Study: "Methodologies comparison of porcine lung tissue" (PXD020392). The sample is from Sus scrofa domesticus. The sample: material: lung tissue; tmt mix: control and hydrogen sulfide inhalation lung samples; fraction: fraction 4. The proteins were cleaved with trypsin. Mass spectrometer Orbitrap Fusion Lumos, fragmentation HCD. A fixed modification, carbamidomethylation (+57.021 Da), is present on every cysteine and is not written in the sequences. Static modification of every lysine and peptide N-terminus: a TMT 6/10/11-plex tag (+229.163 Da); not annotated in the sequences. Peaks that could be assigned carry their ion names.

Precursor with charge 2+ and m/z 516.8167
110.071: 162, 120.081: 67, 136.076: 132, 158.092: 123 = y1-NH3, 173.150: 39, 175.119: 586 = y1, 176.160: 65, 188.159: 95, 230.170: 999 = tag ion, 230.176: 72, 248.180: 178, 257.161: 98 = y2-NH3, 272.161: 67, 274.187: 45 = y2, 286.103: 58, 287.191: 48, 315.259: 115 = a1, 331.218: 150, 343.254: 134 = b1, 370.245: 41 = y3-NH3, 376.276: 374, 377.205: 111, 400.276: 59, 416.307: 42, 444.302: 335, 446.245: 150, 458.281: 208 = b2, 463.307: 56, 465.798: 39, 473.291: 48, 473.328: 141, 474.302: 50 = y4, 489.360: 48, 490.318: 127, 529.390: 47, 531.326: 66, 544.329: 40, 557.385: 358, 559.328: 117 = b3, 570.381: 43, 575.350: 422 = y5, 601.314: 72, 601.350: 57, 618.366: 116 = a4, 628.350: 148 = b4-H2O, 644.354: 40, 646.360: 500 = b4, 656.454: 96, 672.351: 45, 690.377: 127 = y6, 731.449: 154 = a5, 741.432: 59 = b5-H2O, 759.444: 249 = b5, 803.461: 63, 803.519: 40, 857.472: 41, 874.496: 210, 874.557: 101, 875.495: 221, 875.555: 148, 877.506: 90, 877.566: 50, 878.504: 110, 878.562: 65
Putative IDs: {"IDTSLVR": "99%"}
Formula: C42[13C]4H82N11[15N]O14
Monoisotopic mass: 1031.6178 Da
Precursor mass error: +1.0 ppm
Intensity explained: 48%
Bonds covered: 6 of 6
Neutral mass: 1031.619 Da
Order taken from the database: none